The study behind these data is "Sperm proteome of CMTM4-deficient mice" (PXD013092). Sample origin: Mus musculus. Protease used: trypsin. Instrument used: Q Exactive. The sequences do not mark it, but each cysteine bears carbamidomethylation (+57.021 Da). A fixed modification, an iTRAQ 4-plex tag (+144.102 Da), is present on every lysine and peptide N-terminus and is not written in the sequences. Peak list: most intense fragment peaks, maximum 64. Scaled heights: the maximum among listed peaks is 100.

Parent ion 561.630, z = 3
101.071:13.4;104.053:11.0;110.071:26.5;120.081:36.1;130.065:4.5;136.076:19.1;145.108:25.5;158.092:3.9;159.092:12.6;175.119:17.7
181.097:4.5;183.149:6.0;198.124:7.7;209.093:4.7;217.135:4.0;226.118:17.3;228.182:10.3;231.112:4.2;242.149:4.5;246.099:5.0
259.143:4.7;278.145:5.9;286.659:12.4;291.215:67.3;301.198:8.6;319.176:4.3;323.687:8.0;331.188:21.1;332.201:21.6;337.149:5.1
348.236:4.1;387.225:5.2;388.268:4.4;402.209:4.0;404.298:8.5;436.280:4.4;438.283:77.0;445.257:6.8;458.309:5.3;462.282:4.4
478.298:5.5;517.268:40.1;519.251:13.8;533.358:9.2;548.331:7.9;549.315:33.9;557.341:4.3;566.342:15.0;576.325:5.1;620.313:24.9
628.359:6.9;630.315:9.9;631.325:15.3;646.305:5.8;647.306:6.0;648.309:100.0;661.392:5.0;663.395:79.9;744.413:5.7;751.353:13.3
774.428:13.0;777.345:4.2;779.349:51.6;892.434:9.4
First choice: WWMMLQPQFK
Assignment confidence: 99%
Not ruled out: none close
Mods: only the fixed ones; Theoretical neutral mass: 1681.8716 Da; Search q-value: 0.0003; Source protein: CMP-N-acetylneuraminate-beta-galactosamide-alpha-2,3-sialyltransferase 2 (St3gal2, Q11204); Protein's organism: Mus musculus; Precursor neutral mass: 1681.868 Da; Order taken from the database: none
Explained peaks:
101.07 imm(Q)
104.05 imm(M)
120.08 imm(F)
145.11 tag ion
159.09 imm(W)
198.12 int QP-CO
226.12 int QP
242.15 int LQ
291.22 y1
323.69 y4-NH3++
331.19 b1
332.20 y4++
438.28 y2
517.27 b2
548.33 y3-H2O
549.32 y3-NH3
566.34 y3
620.31 a3
648.31 b3
663.40 y4
751.35 a4
774.43 y5-NH3
779.35 b4
892.43 b5